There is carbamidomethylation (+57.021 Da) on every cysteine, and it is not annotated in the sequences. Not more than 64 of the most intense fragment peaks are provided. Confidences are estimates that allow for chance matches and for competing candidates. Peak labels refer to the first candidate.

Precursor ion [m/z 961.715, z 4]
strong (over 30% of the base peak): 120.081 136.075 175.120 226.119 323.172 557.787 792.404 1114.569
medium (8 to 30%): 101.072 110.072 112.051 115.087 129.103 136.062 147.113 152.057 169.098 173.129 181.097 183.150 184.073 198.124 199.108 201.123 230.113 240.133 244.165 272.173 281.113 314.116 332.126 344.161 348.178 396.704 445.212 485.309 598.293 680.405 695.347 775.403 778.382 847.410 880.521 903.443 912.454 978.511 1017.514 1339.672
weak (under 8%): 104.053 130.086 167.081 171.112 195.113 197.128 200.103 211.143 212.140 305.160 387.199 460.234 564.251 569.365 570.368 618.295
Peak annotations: 175.120 [y1], 387.199 [y3], 598.293 [y5], 695.347 [y6], 348.178 [y6^2+], 792.404 [y7], 396.704 [y7^2+], 1017.514 [y9], 1114.569 [y10], 557.787 [y10^2+], 1339.672 [y12], 903.443 [y16^2+], 184.073 [b3^2+], 778.382 [b7], 978.511 [b9], 680.405 [b7-H3PO4], 847.410 [b8-H2O], 880.521 [b9-H3PO4], 169.098 [int. AP], 171.112 [int. VA], 173.129 [int. IS-CO], 181.097 [int. PT-H2O], 183.150 [int. LP-CO], 195.113 [int. PP], 198.124 [int. PQ-CO], 199.108 [int. PT], 200.103 [int. AQ], 201.123 [int. IS], 211.143 [int. LP], 226.119 [int. PQ], 314.116 [int. PSM[+15.9949]-H2O], 323.172 [int. PQP], 332.126 [int. PSM[+15.9949]], 445.212 [int. LPSM[+15.9949]], 564.251 [int. PYTMA], 101.072 [Q immonium], 104.053 [M immonium], 120.081 [F immonium], 136.075 [Y immonium]
Likeliest peptide: KAS[+79.9663]VAQISLPSM[+15.9949]LPTSFSPYTMAPQPPQPPPNPDR [0.60] or KAS[+79.9663]VAQISLPSMLPTSFSPYTM[+15.9949]APQPPQPPPNPDR [0.30]
Protein: Geranylgeranyl pyrophosphate synthase (al-3, P24322); Protein positions: 78-112; Neutral mass: 3842.831 Da

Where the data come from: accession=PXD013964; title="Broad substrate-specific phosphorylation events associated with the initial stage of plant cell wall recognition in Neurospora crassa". Organism(s): Neurospora crassa. Sample details: strain: FGSC 2489; genotype: wild type; medium: Vogel's salts, pre-grown on 2% sucrose; treatment: glucomannodextrins; dose: 2 mM; time: 2 minute; extract: IMAC phosphopeptide enrichment. Digest: trypsin. Spectra were acquired on Q Exactive.